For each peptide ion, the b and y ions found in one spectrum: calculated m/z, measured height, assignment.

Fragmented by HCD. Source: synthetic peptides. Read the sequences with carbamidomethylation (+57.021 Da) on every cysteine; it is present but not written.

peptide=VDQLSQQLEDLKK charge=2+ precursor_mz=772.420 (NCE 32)
147.11 16 y1
215.10 19 b2
275.21 18 y2
343.16 84 b3
388.29 19 y3
456.25 12 b4
501.28 2 y8++
503.32 21 y4
543.28 4 b5
544.80 5 y9++
601.34 5 y10++
632.36 19 y5
665.37 11 y11++
671.34 4 b6
699.37 2 b12++
722.89 12 y12++
745.45 23 y6
799.39 4 b7
873.50 18 y7
912.48 3 b8
1001.56 17 y8
1041.52 1 b9
1088.59 100 y9
1156.55 2 b10
1201.68 34 y10
1269.63 1 b11
1329.74 5 y11
1444.76 4 y12

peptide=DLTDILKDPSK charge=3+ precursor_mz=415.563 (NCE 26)
147.11 13 y1
166.10 1 y3++
229.12 18 b2
234.14 8 y2
287.66 1 y5++
330.17 18 b3
331.20 94 y3
344.21 6 y6++
400.75 14 y7++
445.19 1 b4
446.22 10 y4
458.26 14 y8++
508.78 100 y9++
565.33 5 y10++
574.32 20 y5
687.40 39 y6
799.46 1 b7
800.49 12 y7
915.51 3 y8

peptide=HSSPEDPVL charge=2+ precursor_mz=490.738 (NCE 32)
132.10 14 y1
225.10 9 b2
231.17 2 y2
269.62 5 b5++
312.13 8 b3
327.13 6 b6++
328.22 3 y3
375.66 11 b7++
538.23 14 b5
653.25 100 b6
750.31 10 b7
849.37 8 b8